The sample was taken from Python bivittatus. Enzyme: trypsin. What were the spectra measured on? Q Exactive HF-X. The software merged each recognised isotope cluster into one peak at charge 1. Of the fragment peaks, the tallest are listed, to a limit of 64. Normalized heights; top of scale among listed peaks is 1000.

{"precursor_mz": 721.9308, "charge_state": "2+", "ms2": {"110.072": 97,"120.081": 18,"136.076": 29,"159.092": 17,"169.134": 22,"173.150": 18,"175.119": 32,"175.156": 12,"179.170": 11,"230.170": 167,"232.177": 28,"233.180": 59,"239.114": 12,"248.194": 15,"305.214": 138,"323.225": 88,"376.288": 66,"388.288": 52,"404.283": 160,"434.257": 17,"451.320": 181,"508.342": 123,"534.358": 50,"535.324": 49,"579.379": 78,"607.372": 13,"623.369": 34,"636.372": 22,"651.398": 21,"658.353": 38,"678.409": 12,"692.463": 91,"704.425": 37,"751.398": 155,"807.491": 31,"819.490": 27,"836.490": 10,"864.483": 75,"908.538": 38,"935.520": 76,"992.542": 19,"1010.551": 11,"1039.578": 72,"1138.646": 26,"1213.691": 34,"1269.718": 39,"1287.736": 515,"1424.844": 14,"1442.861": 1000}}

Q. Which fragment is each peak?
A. 451.32 = y1, 508.34 = y2, 579.38 = y3, 692.46 = y4, 807.49 = y5, 908.54 = y6, 1039.58 = y7, 404.28 = b1, 535.32 = b2, 636.37 = b3, 751.40 = b4, 864.48 = b5, 935.52 = b6, 992.54 = b7, 376.29 = a1, 836.49 = a5, 1442.86 = precursor, 305.21 = cleaved tag

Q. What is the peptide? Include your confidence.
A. (+304.21)-VMTDLAGK(+304.21) - 99%